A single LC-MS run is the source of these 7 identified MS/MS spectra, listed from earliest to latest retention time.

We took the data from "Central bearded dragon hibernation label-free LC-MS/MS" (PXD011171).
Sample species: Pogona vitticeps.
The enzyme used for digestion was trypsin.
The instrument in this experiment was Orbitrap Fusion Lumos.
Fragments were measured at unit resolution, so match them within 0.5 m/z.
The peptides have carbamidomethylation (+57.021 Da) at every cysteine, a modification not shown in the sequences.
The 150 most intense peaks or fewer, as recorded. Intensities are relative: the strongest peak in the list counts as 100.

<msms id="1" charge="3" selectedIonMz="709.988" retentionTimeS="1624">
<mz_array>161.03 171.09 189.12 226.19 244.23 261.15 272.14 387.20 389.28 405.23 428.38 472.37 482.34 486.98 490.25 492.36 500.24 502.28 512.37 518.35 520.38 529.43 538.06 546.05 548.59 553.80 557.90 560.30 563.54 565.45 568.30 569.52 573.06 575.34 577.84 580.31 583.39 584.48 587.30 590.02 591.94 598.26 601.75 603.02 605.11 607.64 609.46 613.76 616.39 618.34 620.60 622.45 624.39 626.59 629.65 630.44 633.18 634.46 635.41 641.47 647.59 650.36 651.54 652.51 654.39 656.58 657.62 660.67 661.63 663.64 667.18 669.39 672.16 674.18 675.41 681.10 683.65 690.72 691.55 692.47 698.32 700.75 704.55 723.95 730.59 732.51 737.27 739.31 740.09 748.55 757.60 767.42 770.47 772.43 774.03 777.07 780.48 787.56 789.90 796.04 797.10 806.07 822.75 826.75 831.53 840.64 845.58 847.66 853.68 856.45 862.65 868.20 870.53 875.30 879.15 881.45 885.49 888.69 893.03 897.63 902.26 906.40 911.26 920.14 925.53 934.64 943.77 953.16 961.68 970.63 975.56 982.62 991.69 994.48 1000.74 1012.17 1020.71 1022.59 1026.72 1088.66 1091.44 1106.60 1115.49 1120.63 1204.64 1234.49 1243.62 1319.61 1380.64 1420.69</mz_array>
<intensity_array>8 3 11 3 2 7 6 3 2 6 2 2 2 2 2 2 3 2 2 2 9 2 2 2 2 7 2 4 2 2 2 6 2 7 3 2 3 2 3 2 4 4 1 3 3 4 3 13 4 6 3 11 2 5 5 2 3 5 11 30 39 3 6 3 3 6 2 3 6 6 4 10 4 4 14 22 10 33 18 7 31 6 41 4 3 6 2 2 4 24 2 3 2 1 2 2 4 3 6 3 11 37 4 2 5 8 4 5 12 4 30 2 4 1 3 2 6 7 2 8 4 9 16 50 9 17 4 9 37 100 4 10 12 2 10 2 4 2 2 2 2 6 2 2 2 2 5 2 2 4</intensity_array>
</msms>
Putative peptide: STTDLDDHHSNRNDMKNK (high)
Labelled peaks:
| m/z | ion |
|---|---|
| 970.63 | y16++ |
| 920.14 | y15++ |
| 647.59 | y16+++ |
| 961.68 | y16-H2O++ |
| 806.07 | y13++ |
| 690.72 | b12++ or y11++ |
| 862.65 | y14++ |
| 748.55 | y12++ or b7 |
| 934.64 | b16++ |
| 911.26 | y15-H2O++ |
| 991.69 | b17++ |
| 853.68 | y14-H2O++ |
| 622.45 | y10++ |
| 797.10 | y13-H2O++ |
| 635.41 | y5 |
| 189.12 | b2 |
| 982.62 | b17-H2O++ |
| 925.53 | b16-H2O++ |
| 520.38 | y4 |
| 161.03 | a2 |
| 261.15 | y2 |
| 553.80 | y9++ |
| 885.49 | b8 |
| 272.14 | b3-H2O |
| 1106.60 | y9 |
| 405.23 | b4 |
| 1243.62 | y10 |
| 870.53 | b15++ |
| 387.20 | b4-H2O |
| 1022.59 | b9 |
| 518.35 | b5 |

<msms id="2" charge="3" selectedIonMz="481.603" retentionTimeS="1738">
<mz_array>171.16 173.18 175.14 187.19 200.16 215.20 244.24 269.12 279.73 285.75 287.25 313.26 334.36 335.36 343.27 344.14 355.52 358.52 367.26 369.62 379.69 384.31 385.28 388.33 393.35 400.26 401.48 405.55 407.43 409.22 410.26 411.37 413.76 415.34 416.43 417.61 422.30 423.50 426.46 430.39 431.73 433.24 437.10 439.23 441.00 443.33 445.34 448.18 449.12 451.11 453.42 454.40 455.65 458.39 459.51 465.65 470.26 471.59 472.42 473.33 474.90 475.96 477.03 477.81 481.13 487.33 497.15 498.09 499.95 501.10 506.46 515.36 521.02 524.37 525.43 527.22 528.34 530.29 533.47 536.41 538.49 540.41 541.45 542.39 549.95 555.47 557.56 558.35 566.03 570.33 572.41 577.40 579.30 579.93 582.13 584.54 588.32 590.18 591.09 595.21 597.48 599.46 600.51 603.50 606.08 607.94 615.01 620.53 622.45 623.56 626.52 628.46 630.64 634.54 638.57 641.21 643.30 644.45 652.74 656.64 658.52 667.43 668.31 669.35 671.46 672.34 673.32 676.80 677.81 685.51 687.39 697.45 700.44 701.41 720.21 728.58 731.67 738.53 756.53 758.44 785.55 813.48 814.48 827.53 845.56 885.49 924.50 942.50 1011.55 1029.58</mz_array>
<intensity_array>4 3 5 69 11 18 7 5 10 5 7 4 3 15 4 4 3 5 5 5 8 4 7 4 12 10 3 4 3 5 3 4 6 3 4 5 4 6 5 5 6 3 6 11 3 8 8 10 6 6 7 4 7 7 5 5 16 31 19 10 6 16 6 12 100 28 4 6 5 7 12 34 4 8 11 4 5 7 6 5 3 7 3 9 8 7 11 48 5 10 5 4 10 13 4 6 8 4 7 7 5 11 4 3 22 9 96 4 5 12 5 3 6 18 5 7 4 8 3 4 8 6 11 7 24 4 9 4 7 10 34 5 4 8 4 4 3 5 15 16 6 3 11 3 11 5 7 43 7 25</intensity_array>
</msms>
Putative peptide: TLAKSPSAEASRPK (high)
Labelled peaks:
| m/z | ion |
|---|---|
| 615.01 | y12++ |
| 187.19 | a2 |
| 558.35 | y5 |
| 942.50 | y9 |
| 687.39 | y6 |
| 515.36 | y10++ |
| 471.59 | y9++ |
| 487.33 | y4 |
| 1029.58 | y10 |
| 671.46 | y13++ |
| 215.20 | b2 |
| 758.44 | y7 |
| 475.96 | precursor-H2O+++ |
| 756.53 | b8 |
| 506.46 | y10-H2O++ |
| 845.56 | y8 |
| 579.30 | y11++ |
| 279.73 | y5++ |
| 685.51 | b7 |
| 570.33 | y11-H2O++ or a6 |
| 400.26 | y3 |
| 448.18 | y13+++ |
| 443.33 | b9++ |
| 244.24 | y2 |
| 885.49 | b9 |

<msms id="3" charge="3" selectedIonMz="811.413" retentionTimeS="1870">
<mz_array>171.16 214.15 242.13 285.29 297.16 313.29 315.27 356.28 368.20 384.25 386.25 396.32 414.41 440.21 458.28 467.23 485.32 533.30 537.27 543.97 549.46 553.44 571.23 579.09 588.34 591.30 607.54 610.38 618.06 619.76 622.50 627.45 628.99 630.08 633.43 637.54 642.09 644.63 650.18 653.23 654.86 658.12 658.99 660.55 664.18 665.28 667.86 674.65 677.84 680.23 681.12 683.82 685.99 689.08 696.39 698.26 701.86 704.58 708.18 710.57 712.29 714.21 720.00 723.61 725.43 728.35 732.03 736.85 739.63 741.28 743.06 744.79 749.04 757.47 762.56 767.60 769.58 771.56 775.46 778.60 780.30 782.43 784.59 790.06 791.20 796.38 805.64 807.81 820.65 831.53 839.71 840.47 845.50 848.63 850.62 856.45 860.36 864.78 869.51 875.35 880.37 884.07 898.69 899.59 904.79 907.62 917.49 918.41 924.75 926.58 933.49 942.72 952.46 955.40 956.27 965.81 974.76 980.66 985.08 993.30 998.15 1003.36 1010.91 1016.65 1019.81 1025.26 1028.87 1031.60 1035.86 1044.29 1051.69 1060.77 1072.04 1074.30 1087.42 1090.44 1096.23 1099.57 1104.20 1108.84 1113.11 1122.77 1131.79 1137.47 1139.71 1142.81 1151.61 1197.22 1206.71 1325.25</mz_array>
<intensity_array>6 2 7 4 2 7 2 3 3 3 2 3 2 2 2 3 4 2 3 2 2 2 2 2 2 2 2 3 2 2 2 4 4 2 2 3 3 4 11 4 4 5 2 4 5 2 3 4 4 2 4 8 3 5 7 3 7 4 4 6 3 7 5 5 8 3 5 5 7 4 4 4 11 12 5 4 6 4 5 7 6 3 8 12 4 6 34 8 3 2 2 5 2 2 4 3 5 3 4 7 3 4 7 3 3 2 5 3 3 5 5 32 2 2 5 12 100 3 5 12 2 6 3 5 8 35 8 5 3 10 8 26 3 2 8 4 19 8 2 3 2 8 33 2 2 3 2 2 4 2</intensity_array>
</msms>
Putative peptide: AVAAATPTASEQQSSNGPVKKSM[Oxidation]R (fairly high)
Labelled peaks:
| m/z | ion |
|---|---|
| 974.76 | y18++ |
| 1025.26 | y19++ |
| 805.64 | precursor-H2O+++ |
| 1131.79 | y22++ |
| 1060.77 | y20++ |
| 1096.23 | y21++ |
| 965.81 | y18-H2O++ or y18-NH3++ |
| 650.18 | y18+++ |
| 749.04 | b16-H2O++ or y22-H2O+++ |
| 1087.42 | y21-H2O++ or y21-NH3++ |
| 683.82 | y19+++ |
| 1122.77 | y22-H2O++ |
| 242.13 | b3 |
| 313.29 | b4 |
| 171.16 | b2 |
| 1206.71 | y11 |
| 485.32 | b6 |
| 384.25 | b5 |
| 537.27 | y4 |

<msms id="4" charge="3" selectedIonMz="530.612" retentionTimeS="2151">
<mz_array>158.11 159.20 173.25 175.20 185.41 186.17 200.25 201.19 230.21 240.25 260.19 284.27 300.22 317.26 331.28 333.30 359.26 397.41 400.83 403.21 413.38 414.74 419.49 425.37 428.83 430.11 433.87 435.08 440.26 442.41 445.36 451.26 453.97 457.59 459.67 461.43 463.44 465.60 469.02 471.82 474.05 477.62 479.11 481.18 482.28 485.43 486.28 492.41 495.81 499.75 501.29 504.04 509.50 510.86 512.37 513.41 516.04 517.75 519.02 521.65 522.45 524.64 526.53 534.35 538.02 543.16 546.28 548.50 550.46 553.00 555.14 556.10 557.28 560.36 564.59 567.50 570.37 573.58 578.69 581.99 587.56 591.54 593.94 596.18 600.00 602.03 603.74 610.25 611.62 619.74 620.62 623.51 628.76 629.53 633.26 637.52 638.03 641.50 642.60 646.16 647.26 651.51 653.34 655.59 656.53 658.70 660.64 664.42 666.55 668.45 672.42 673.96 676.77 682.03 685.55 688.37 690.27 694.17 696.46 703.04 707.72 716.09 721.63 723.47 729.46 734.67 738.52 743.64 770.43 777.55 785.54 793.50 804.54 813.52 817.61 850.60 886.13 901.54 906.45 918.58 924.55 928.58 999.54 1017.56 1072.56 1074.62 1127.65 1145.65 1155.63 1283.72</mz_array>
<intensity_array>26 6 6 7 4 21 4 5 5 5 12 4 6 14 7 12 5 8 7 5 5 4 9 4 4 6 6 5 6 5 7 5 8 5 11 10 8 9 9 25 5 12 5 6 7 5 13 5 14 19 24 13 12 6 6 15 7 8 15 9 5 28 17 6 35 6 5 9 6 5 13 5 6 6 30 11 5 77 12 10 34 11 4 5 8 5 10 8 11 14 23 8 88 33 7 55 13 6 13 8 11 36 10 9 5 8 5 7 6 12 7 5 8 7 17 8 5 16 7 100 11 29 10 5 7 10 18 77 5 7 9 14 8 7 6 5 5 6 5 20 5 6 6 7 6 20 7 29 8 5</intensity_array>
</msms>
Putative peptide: NAMQAGVNNTKKWK (high)
Labelled peaks:
| m/z | ion |
|---|---|
| 703.04 | y12++ |
| 573.58 | y10++ |
| 637.52 | y11++ |
| 538.02 | y9++ |
| 1145.65 | y10 |
| 524.64 | precursor-H2O+++ |
| 158.11 | a2 |
| 501.29 | b10++ |
| 186.17 | b2 |
| 1074.62 | y9 |
| 918.58 | y7 |
| 738.52 | y13++ |
| 317.26 | b3 |
| 509.50 | y8++ |
| 333.30 | y2 |
| 459.67 | y7++ |
| 461.43 | y3 |
| 804.54 | y6 |
| 1017.56 | y8 |

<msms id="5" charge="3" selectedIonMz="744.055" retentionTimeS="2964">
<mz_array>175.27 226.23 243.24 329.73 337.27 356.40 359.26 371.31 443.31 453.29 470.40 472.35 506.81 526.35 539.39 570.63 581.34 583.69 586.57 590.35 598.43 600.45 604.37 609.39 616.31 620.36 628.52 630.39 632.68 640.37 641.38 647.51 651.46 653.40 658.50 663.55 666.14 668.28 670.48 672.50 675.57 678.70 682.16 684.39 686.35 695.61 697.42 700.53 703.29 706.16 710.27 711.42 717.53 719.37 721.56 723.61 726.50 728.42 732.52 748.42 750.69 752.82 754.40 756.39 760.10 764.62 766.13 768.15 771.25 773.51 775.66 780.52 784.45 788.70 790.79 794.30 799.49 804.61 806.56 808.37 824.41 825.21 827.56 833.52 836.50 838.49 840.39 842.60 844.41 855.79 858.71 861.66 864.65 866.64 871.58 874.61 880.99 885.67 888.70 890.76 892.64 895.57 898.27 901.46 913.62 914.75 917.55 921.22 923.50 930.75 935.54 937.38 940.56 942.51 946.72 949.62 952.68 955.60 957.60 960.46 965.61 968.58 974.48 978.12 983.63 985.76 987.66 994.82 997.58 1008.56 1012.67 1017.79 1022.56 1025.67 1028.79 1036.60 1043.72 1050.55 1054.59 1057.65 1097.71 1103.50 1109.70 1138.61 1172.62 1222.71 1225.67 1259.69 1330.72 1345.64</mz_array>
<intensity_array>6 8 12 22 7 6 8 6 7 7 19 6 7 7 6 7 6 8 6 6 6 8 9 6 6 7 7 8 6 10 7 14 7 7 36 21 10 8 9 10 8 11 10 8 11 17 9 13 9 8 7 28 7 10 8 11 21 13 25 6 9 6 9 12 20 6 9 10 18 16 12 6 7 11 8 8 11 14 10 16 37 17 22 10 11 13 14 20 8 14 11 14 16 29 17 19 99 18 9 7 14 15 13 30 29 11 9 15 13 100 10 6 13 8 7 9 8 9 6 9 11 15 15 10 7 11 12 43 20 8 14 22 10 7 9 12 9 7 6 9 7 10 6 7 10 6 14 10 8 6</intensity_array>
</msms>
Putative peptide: NQKVIEEAPSTFLDPETRR (high)
Labelled peaks:
| m/z | ion |
|---|---|
| 930.75 | y16++ |
| 880.99 | y15++ |
| 994.82 | y17++ |
| 824.41 | y14++ |
| 658.50 | y5 |
| 760.10 | y13++ |
| 470.40 | b4 |
| 695.61 | y12++ |
| 773.51 | y6 |
| 756.39 | y6-NH3 |
| 243.24 | b2 |
| 640.37 | y5-H2O |
| 1028.79 | b18++ |
| 453.29 | b4-NH3 |
| 371.31 | b3 |
| 175.27 | y1 |

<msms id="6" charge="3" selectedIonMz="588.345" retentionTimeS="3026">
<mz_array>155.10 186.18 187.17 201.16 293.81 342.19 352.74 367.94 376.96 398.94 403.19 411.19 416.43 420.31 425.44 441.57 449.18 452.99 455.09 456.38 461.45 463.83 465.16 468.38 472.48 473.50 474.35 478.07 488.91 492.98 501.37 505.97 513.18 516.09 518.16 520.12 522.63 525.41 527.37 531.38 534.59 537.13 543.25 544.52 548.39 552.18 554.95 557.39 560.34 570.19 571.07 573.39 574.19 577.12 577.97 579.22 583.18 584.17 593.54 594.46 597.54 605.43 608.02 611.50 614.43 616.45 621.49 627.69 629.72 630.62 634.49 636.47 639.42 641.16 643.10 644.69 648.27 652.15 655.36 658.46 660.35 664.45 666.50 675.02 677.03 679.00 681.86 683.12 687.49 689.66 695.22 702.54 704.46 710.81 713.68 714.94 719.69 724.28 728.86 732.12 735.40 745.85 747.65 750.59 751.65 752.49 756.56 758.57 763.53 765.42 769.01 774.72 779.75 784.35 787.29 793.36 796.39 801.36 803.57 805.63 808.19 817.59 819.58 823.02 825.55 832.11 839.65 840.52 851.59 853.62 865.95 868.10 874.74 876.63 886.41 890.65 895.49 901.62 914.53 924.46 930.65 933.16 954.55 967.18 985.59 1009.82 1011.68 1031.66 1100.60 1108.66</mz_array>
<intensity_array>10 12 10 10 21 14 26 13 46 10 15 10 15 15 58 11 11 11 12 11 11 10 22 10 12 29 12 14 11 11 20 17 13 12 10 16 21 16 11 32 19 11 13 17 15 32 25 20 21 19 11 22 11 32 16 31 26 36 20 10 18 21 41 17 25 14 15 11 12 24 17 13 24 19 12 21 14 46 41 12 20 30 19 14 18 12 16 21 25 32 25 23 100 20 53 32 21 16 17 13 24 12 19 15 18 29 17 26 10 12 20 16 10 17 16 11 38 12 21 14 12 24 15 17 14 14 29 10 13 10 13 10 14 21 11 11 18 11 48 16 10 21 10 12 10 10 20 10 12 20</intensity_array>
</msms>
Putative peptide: GQDIKIPPPLPQFGKK (high)
Labelled peaks:
| m/z | ion |
|---|---|
| 704.46 | y6 |
| 425.44 | b8++ |
| 914.53 | y8 |
| 376.96 | b7++ |
| 655.36 | b6 |
| 579.22 | b11++ |
| 752.49 | b7 |
| 554.95 | y10++ |
| 817.59 | y7 |
| 1108.66 | y10 |
| 1011.68 | y9 |
| 611.50 | y11++ |
| 732.12 | y13++ |
| 643.10 | b12++ |
| 186.18 | b2 |
| 853.62 | y15++ |

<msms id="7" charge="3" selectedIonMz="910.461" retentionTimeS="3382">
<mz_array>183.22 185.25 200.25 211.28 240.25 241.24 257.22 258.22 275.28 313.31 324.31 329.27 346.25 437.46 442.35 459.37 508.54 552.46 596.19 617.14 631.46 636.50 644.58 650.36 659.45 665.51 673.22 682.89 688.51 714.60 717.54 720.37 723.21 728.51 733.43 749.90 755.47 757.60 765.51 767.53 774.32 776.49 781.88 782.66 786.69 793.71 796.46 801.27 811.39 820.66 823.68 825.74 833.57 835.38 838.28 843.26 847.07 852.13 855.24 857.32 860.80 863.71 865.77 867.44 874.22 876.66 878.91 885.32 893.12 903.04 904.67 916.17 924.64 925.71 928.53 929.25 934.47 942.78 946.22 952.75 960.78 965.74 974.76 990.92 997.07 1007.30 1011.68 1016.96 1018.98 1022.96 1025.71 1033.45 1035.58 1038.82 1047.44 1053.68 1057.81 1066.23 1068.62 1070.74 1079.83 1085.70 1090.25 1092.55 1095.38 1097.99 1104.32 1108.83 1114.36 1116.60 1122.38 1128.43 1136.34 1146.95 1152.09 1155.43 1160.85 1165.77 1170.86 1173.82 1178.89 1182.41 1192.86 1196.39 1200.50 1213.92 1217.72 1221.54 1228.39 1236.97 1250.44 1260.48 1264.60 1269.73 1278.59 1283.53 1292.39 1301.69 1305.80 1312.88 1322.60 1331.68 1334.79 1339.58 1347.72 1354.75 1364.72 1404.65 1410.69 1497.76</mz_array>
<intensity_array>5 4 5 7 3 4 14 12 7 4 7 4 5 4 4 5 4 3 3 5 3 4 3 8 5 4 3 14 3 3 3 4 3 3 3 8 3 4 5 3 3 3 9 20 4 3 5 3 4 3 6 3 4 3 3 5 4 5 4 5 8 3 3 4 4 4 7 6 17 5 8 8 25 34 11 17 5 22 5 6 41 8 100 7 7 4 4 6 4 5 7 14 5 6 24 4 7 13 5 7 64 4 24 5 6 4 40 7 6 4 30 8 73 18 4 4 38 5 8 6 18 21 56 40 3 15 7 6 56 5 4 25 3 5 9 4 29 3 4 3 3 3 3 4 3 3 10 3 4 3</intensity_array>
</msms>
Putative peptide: TGERTNPM[Oxidation]PSGRFDSAQVPLILAQQ (high)
Labelled peaks:
| m/z | ion |
|---|---|
| 974.76 | b18++ |
| 1136.34 | b21++ |
| 1079.83 | b20++ |
| 1192.86 | b22++ |
| 1228.39 | b23++ |
| 1292.39 | b24++ |
| 782.66 | y7 |
| 257.22 | y2-H2O |
| 781.88 | b14++ |
| 904.67 | precursor-H2O+++ |
| 275.28 | y2 |
| 459.37 | y4 |
| 346.25 | y3 |
| 659.45 | b6 |